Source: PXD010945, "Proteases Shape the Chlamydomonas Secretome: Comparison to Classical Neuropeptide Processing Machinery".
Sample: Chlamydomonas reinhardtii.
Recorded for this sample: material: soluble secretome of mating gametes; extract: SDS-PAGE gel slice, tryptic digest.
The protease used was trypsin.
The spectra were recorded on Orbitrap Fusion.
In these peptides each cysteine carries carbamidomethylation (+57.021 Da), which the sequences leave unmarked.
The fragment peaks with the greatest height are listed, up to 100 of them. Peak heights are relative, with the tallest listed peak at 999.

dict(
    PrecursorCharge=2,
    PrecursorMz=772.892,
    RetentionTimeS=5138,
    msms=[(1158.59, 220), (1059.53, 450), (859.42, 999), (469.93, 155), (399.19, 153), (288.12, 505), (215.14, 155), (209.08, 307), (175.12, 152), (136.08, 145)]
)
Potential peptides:
1) TDAVVTVPEELESR [90%]
Modified residues: none; Theoretical neutral mass: 1543.7730 Da; Explained intensity: 72%; Backbone bonds with an ion: 5 of 13; Observed mass: 1543.769 Da; Order not fixed by the main ion series: T1-A3, T6-V7, P8-S13
Peak labels: 175.12 (y1), 288.12 (b3), 859.42 (y7), 1059.53 (y9), 1158.59 (y10)